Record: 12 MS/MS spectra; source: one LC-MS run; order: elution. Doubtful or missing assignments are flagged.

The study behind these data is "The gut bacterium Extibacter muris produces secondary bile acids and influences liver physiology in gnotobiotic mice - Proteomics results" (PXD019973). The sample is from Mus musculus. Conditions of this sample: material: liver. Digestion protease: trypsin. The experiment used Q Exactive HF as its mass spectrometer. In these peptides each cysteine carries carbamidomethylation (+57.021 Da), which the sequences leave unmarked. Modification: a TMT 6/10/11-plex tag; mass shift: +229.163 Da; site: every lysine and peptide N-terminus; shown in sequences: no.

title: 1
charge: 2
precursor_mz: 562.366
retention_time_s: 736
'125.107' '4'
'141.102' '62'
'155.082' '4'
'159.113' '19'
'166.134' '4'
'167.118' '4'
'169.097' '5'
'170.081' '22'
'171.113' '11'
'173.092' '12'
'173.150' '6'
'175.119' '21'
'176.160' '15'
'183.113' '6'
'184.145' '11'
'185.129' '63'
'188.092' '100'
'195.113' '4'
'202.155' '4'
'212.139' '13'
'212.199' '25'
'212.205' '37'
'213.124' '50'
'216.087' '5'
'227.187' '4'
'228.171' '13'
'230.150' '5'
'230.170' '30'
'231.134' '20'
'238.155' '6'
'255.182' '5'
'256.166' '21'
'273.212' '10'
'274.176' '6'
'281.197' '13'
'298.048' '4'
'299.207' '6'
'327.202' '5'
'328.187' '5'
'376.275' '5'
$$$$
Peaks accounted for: no assignments
Interpretation: unidentified

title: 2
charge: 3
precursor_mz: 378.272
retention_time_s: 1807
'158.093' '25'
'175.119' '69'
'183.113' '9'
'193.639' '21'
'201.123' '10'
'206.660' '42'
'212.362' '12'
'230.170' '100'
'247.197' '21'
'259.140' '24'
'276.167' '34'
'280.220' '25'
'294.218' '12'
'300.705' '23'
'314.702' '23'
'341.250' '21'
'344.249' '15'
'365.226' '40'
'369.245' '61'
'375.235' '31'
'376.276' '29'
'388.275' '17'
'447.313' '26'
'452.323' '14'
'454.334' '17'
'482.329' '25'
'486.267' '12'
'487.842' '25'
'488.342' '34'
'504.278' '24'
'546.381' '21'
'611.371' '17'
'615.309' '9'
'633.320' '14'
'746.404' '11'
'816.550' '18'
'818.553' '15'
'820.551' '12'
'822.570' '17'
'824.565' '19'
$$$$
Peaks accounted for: no assignments
Interpretation: no peptide assigned

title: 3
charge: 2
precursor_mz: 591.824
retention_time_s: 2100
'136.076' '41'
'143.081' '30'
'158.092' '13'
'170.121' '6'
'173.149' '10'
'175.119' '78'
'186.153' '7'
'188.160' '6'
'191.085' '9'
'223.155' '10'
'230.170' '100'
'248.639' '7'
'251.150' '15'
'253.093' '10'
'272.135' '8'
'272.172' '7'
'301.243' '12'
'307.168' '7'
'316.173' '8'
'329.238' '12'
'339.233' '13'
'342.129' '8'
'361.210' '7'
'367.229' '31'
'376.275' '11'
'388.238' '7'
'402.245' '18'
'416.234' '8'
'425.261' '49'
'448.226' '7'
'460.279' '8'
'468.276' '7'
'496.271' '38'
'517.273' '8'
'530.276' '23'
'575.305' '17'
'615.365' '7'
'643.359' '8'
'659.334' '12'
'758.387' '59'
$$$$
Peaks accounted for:
m/z 175.119: y1
m/z 425.261: y3
m/z 416.234: b2
m/z 530.276: b3
m/z 643.359: b4
m/z 758.387: b5
m/z 448.226: b6 2+
m/z 158.092: y1-NH3
m/z 388.238: a2
m/z 615.365: a4
m/z 230.170: intact tag
Interpretation: GENLDHLR (prob. 99%)
Protein match: Vesicle-associated membrane protein 8 (Vamp8, O70404) | Order not shown by the fragments: G1-E2

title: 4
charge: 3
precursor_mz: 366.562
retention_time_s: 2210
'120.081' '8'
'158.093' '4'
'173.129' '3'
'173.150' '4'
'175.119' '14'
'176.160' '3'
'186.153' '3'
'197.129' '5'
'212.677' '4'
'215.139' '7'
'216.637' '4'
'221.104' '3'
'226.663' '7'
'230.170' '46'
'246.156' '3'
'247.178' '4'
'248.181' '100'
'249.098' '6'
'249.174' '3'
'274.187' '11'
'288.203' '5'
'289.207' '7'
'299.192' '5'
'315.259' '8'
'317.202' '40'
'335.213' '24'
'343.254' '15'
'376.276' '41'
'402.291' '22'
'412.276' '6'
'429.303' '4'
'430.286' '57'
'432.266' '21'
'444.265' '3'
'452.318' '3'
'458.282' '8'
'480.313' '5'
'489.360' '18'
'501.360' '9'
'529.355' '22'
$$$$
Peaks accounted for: no assignments
Interpretation: no confident match

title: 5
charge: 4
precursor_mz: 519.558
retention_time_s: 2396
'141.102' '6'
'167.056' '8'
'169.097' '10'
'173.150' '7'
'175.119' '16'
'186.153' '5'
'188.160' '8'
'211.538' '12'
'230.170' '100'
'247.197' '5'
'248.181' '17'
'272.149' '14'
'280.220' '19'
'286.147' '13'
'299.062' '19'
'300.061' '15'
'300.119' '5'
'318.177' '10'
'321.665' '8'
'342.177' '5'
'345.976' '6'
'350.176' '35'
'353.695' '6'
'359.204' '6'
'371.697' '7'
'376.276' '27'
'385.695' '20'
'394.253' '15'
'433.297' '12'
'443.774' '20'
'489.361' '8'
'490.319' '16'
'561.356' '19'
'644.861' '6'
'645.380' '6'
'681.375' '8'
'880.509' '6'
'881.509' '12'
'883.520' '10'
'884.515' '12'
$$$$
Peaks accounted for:
m/z 175.119: y1
m/z 359.204: y3
m/z 394.253: y5 2+
m/z 443.774: b4 2+
m/z 644.861: b8 2+
m/z 342.177: y3-NH3
m/z 884.515: y6-H2O
m/z 230.170: intact tag
Interpretation: KPSDISSDAKPSR (prob. 90%)
Protein match: Papillary Renal Cell carcinoma (Translocation-associated) (Prcc, Q9EQC8) | Order not shown by the fragments: K1-D4, I5-D8, A9-K10, P11-S12

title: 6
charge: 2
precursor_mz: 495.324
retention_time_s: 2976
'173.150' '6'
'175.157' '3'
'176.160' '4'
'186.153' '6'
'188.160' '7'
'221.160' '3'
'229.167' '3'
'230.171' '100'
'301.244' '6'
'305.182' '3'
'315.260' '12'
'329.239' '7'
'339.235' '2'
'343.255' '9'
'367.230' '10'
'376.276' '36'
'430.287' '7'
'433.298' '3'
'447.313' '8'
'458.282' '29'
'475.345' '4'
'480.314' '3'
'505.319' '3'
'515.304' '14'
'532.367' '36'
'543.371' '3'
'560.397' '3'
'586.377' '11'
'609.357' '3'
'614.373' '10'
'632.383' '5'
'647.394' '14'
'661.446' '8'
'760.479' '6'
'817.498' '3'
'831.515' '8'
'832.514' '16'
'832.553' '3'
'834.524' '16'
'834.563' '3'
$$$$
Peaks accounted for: no assignments
Interpretation: no reliable match

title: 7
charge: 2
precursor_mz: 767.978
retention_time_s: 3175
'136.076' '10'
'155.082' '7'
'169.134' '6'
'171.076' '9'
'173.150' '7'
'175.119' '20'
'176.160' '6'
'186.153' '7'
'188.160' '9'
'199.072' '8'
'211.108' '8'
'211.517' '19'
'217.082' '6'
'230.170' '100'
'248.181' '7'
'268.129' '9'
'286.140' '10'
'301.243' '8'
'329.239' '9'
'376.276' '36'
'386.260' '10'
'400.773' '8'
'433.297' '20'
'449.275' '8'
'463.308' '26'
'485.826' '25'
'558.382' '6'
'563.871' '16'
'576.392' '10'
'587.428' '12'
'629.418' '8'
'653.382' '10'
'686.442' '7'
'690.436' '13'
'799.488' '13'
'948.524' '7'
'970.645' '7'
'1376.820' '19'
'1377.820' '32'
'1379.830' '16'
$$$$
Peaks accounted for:
m/z 175.119: y1
m/z 948.524: y9
m/z 587.428: b1
m/z 970.645: b5
m/z 485.826: b5 2+
m/z 563.871: b7 2+
m/z 136.076: Y immonium
m/z 230.170: intact tag
Interpretation: KVNLGVGAYR (prob. 90%)
Protein match: Aspartate aminotransferase, cytoplasmic (Got1, P05201) | Order not shown by the fragments: V2-G5, V6-G7, A8-Y9

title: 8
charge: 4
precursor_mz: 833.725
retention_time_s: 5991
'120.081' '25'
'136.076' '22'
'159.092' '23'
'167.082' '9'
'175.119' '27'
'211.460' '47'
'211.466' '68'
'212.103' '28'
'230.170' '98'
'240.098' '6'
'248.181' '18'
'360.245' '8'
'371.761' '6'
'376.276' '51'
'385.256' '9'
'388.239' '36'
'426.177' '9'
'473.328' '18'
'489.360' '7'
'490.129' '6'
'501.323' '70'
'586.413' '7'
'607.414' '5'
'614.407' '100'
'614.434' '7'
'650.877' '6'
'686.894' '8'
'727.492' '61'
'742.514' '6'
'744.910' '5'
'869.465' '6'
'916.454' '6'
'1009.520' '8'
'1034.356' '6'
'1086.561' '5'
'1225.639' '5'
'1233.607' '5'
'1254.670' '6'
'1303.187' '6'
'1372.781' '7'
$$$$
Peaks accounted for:
m/z 175.119: y1
m/z 385.256: y3
m/z 742.514: y4
m/z 371.761: y4 2+
m/z 1372.781: y9
m/z 686.894: y9 2+
m/z 1254.670: y17 2+
m/z 1303.187: y18 2+
m/z 388.239: b2
m/z 501.323: b3
m/z 614.407: b4
m/z 727.492: b5
m/z 360.245: a2
m/z 473.328: a3
m/z 586.413: a4
m/z 212.103: PN internal
m/z 159.092: W immonium
m/z 230.170: intact tag
Interpretation: GTILLPNMSSMLKDESVWEKPLR (prob. 90%)
Protein match: Cytochrome P450 2D9 (Cyp2d9, P11714) | Order not shown by the fragments: G1-T2, N7-D14, E15-E19, P21-L22

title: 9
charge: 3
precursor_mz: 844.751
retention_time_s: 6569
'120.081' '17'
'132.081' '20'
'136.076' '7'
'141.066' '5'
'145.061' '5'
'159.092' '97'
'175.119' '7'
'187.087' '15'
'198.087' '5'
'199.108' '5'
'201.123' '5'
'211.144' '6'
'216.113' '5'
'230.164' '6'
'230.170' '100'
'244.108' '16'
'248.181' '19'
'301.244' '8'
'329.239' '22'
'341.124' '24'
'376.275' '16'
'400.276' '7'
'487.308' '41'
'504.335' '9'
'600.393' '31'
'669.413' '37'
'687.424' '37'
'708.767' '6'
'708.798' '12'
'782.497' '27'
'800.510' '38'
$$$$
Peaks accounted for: no assignments
Interpretation: no confident match

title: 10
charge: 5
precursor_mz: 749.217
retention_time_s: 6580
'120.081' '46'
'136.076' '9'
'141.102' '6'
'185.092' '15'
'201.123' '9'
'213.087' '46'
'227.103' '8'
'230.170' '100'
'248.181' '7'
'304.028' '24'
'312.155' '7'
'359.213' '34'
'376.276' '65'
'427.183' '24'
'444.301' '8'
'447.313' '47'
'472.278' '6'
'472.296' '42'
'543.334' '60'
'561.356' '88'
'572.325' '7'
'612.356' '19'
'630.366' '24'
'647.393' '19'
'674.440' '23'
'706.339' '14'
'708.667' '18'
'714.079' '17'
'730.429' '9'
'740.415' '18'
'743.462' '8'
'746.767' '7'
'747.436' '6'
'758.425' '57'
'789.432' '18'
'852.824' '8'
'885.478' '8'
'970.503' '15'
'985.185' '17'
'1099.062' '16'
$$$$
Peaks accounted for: no assignments
Interpretation: none found

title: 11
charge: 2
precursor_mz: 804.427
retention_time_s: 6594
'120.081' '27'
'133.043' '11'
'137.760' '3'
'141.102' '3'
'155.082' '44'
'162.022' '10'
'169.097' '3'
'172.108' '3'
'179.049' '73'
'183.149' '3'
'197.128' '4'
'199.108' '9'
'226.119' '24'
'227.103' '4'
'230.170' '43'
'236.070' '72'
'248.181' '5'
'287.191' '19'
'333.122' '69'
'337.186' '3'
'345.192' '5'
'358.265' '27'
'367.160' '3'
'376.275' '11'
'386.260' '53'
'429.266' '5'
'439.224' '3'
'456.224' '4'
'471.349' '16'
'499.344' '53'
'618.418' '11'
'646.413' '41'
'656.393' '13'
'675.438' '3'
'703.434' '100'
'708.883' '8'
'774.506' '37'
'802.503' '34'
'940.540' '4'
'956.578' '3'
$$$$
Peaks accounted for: no assignments
Interpretation: not identified

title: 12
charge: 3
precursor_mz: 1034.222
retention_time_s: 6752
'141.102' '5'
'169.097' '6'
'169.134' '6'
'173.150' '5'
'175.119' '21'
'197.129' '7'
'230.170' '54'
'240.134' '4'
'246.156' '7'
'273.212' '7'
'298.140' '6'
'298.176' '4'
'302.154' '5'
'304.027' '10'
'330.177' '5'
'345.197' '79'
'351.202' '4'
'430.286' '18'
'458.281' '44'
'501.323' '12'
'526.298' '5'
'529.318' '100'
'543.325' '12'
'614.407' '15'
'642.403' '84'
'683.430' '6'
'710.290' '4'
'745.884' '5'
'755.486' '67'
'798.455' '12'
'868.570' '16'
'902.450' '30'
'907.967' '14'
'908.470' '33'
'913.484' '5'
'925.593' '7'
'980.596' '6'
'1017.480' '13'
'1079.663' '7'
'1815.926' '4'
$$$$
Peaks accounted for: no assignments
Interpretation: no confident match
Part of the spectrum fits: DLAILLGMLDPVEKDDNNMPVTAR, charge 3, m/z 1033.56; its peaks: y1 175.119, y2 246.156, b2 458.281, b3 529.318, y5 543.325, b4 642.403, b5 755.486, b6 868.570, y8 902.450, b7 925.593, y9 1017.480